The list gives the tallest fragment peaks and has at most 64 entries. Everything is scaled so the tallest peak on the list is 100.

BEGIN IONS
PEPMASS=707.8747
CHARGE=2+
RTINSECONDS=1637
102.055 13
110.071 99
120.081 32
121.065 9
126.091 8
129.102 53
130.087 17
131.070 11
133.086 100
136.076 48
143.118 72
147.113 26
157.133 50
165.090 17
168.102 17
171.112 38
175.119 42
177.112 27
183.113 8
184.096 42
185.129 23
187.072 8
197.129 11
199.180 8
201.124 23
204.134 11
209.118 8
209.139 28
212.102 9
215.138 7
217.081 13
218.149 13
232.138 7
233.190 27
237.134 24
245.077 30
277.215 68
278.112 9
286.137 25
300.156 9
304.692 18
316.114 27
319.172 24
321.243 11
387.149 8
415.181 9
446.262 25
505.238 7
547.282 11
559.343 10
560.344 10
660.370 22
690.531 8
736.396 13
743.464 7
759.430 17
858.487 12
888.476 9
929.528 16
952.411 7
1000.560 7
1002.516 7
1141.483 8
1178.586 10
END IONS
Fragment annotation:
  147.113 y1 +K
  218.149 y2 +A
  446.262 y3 +K(succ)
  559.343 y4 +L
  743.464 y6 +AL
  858.487 y7 +D
  929.528 y8 +A
  1000.560 y9 +A
  171.112 b2 +AV
  286.137 b3 +D
  415.181 b4 +E
  129.102 y1-H2O
  130.087 y1-NH3
  201.124 y2-NH3
  143.118 a2
  300.156 internal DAL
  316.114 internal DEA
  387.149 internal DEAA
  102.055 imm E
Match: AVDEAADALLK(succ)AK
Reliability: 0.99
Runners-up: nothing close
Mods: succinylation on K11; Explained intensity: 29%; Species: Mus musculus; Observed mass: 1413.735 Da; Stretches of unproven order: A1-V2, A8-L9

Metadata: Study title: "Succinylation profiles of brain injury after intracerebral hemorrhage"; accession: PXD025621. The sample analysed here came from Mus musculus. Experimental condition: strain: C57BL/6; material: brain tissue; treatment: sham (saline injection); time: 3 days after surgery; extract: succinyllysine-enriched peptides. Proteins were cut into peptides with trypsin. Which instrument and fragmentation? Q Exactive HF and HCD.